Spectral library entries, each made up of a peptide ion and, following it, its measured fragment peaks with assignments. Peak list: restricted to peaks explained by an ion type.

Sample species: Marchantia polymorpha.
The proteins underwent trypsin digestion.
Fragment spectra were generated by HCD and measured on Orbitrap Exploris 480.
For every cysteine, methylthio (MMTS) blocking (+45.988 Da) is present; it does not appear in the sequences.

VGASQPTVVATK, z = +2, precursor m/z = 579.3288
129.066 5 internal-GA
129.102 14 a2
130.086 5 y1-NH3
147.113 7 y1
157.097 43 b2
159.076 7 internal-AS
198.087 11 internal-SQ-H2O
199.107 5 internal-PT
216.097 20 internal-SQ
228.134 17 b3
248.160 7 y2
280.164 7 internal-PTV-H2O
287.171 4 a4
297.155 12 b4-H2O
298.176 11 internal-PTV
315.165 6 b4
319.198 14 y3
344.155 5 internal-GASQ
358.221 6 y7++
397.244 10 internal-PTVV
413.245 4 y8-H2O++
418.265 16 y4
425.213 5 b5-H2O
468.280 6 internal-PTVVA
517.333 7 y5
618.383 6 y6
697.422 8 y7-H2O
715.433 100 y7
826.465 10 y8-NH3
843.495 4 y8
930.525 15 y9
1058.581 15 y11
Chance of being right: 0.99